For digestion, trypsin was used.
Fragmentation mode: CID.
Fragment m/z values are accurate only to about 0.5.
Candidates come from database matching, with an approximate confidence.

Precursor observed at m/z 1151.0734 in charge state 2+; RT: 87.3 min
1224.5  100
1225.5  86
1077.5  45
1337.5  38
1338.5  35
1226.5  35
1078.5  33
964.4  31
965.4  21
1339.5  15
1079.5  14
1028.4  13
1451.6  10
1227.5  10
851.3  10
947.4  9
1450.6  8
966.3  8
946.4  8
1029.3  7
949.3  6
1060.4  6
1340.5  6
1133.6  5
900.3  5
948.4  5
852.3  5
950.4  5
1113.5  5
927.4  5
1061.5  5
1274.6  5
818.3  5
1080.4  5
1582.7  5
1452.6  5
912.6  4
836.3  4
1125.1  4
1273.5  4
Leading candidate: LAMQEFMILPVGATSFSEAMK
Estimated probability: 90%
Elemental formula: C103H165N23O30S3
Theoretical neutral mass: 2300.1255 Da
Share of listed intensity explained: 75%
Bonds covered: 5 of 20
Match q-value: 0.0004
Fragment assignments:
b7 851.3
b7 isotope 852.3
y8 900.3
b8-18 946.4
b8-17 947.4
b8-17 isotope 948.4
b8 964.4
b8 isotope 965.4
y10 1028.4
y10 isotope 1029.3
b9-17 1060.4
b9-17 isotope 1061.5
b9 1077.5
b9 isotope 1078.5
y12 1224.5
y12 isotope 1225.5
b11 1273.5
y13 1337.5
y13 isotope 1338.5
y14 1450.6